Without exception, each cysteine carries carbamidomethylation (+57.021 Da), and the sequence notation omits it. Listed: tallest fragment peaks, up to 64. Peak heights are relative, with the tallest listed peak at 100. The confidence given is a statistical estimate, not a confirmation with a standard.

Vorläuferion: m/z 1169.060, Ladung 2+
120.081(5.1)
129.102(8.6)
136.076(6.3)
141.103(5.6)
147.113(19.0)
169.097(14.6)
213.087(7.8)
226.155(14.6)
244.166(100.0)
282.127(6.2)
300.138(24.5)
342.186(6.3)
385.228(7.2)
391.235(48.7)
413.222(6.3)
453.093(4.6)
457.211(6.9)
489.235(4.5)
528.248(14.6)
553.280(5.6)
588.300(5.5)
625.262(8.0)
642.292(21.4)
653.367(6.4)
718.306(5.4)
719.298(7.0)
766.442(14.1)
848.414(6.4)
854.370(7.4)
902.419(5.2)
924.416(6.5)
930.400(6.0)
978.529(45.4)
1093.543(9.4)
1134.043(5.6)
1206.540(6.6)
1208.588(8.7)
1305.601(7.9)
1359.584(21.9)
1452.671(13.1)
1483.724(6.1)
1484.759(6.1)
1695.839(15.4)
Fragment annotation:
y2 244.166
y3 391.235
y8 978.529
b3 300.138
b12 1359.584
b6 642.292
y1 147.113
y14 1695.839
b2 169.097
y2-H2O 226.155
b5 528.248
y6 766.442
y10 1208.588
y1-H2O 129.102
b6-NH3 625.262
internal PD 213.087
b8 854.370
a4 385.228
internal PMID 457.211
b16++ 924.416
y5 653.367
y14++ 848.414
immonium Y 136.076
b4 413.222
internal PMI 342.186
b3-H2O 282.127
a2 141.103
internal PDLYV 588.300
internal PDFKDD 718.306
immonium F 120.081
internal PDLY 489.235
Rank 1: APMIDNPDFKDDPDLYVFPK (confident, 99%)
Modifications: none | Monoisotopic mass: 2336.1035 Da | Protein match: Calreticulin (A0A3Q7ENN1) | Position in protein: 300-319 | Order not shown by the fragments: A1-P2, P7-D8, F9-K10, P13-D14

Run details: Sample origin: Solanum lycopersicum. Stamens ground, lysed in SDT buffer, FASP tryptic digestion, nano-UPLC coupled to Q Exactive Plus orbitrap mass spectrometer. Conditions of this sample: strain: Micro-Tom; material: stamens from 10 mm floral buds. Enzyme used for proteolysis: trypsin.